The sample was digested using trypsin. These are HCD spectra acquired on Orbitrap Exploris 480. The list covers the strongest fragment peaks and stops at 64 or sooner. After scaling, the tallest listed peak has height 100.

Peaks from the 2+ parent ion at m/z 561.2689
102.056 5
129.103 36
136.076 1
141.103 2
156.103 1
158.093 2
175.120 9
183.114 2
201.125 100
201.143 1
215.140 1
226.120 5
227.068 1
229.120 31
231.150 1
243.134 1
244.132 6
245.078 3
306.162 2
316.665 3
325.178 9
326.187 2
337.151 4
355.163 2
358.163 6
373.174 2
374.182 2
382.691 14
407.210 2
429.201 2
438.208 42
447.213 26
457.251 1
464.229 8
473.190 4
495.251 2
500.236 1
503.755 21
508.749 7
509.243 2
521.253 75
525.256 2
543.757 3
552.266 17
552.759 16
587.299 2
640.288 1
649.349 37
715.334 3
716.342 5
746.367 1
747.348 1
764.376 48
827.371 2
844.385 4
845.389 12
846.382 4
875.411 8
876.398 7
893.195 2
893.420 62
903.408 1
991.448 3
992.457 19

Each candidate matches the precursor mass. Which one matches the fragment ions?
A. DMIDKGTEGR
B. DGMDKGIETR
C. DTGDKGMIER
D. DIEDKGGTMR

D

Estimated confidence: firm
Interpreted peaks: {"102.056": "E immonium", "158.093": "y(1)-NH3", "175.120": "y(1)", "201.125": "a(2)", "215.140": "IE-CO internal", "227.068": "ED-H2O internal", "229.120": "b(2)", "243.134": "IE internal", "244.132": "DK internal", "245.078": "ED internal", "306.162": "y(2)", "316.665": "y(6)-NH3(2+)", "325.178": "y(6)(2+)", "355.163": "EDK-H2O internal", "358.163": "b(3)", "373.174": "EDK internal", "374.182": "y(7)-NH3(2+)", "382.691": "y(7)(2+)", "407.210": "y(3)", "438.208": "y(8)-H2O(2+)", "447.213": "y(8)(2+)", "464.229": "y(4)", "473.190": "b(4)", "503.755": "y(9)(2+)", "521.253": "y(5)", "552.266": "precursor-H2O(2+)", "552.759": "precursor-NH3(2+)", "649.349": "y(6)", "715.334": "b(7)", "746.367": "y(7)-H2O", "747.348": "y(7)-NH3", "764.376": "y(7)", "875.411": "y(8)-H2O", "876.398": "y(8)-NH3", "893.420": "y(8)"}